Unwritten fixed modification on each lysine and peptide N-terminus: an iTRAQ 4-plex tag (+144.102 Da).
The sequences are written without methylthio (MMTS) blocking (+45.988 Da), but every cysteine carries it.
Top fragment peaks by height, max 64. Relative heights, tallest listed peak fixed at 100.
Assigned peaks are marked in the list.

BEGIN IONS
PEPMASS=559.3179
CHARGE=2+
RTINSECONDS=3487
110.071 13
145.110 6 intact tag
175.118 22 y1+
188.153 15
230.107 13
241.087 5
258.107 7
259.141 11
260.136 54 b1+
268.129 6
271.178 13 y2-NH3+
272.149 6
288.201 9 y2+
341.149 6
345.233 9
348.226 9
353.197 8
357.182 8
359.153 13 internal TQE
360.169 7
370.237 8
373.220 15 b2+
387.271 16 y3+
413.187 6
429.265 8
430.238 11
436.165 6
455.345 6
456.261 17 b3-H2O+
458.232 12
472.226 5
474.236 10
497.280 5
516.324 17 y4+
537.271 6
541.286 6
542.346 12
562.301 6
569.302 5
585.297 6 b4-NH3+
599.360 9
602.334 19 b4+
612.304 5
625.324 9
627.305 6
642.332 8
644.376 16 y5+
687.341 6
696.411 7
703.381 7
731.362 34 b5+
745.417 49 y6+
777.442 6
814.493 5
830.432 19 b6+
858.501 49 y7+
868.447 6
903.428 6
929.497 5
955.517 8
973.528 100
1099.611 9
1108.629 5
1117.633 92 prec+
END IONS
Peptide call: DITQEVIR
Chance of being right: 99%
Chemical formula: C45[13C]3H84N13[15N]O16 | Calculated mass: 1116.6261 Da | Precursor error: -4.3 ppm | Bond coverage: 7 of 7 | Species: Acidithiobacillus ferrooxidans | Precursor neutral mass: 1116.621 Da

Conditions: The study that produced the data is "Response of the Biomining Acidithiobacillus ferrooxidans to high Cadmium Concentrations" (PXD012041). In terms of species, the sample is from Acidithiobacillus ferrooxidans ATCC 53993. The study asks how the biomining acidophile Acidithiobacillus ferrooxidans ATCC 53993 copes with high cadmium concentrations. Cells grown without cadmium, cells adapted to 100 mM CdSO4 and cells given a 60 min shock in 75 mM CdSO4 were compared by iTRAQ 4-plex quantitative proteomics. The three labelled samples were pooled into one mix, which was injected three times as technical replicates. Sample conditions: strain: ATCC 53993; material: cells; itraq mix: control (114), adapted to 100 mM CdSO4 (115), 60 min shock in 75 mM CdSO4 (116). The digest was prepared with trypsin. MS/MS acquired on TripleTOF 5600.